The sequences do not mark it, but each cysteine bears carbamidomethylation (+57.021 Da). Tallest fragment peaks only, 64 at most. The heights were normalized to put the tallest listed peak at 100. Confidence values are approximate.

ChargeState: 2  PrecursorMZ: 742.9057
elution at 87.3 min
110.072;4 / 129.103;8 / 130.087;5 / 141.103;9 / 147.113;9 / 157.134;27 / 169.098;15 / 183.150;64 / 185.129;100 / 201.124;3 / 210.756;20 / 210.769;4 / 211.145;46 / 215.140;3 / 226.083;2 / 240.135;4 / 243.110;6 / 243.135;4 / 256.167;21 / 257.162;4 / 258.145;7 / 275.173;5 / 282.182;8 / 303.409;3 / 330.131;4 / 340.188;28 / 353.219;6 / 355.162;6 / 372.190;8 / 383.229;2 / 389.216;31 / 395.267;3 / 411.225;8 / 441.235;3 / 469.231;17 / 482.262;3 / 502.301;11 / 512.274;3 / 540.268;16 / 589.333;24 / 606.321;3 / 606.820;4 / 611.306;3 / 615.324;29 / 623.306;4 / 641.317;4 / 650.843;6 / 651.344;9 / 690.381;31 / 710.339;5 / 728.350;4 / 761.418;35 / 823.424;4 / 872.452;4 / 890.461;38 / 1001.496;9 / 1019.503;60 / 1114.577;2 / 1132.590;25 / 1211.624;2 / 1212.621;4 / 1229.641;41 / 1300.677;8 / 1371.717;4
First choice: IAAPLEEATSINQK
Estimated probability: 99%
Theoretical neutral mass: 1483.7882 Da
Precursor mass error: +5.8 ppm
Bond coverage: 13 of 13
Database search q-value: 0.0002
Taxon: Drosophila melanogaster
Fragment ions:
129.103	y1-H2O
130.087	y1-NH3
141.103	internal-AP-CO
147.113	y1
157.134	a2
169.098	internal-AP
183.150	internal-PL-CO
185.129	b2
201.124	internal-SI
211.145	internal-PL
215.140	internal-LE-CO
240.135	internal-AAP
243.110	internal-NQ
243.135	internal-LE
256.167	b3
257.162	y2-H2O
258.145	y2-NH3
275.173	y2
282.182	internal-APL
330.131	internal-EEA
340.188	internal-PLE
353.219	b4
372.190	y3-NH3
389.216	y3
411.225	internal-APLE
469.231	internal-PLEE
502.301	y4
540.268	internal-PLEEA
589.333	y5
606.321	y11-H2O^2+
606.820	y11-H2O^2+ 13C
615.324	y11^2+
641.317	internal-PLEEAT
650.843	y12^2+
651.344	y12^2+ 13C
690.381	y6
761.418	y7
872.452	y8-H2O
890.461	y8
1001.496	y9-H2O
1019.503	y9
1114.577	y10-H2O
1132.590	y10
1211.624	y11-H2O
1212.621	y11-NH3
1229.641	y11
1300.677	y12
1371.717	y13

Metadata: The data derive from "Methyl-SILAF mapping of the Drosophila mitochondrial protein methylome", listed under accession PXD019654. organism=Drosophila melanogaster. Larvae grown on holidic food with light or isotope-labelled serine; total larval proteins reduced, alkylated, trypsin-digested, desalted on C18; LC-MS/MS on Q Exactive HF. Protein cleavage by trypsin. How were the ions fragmented? By HCD.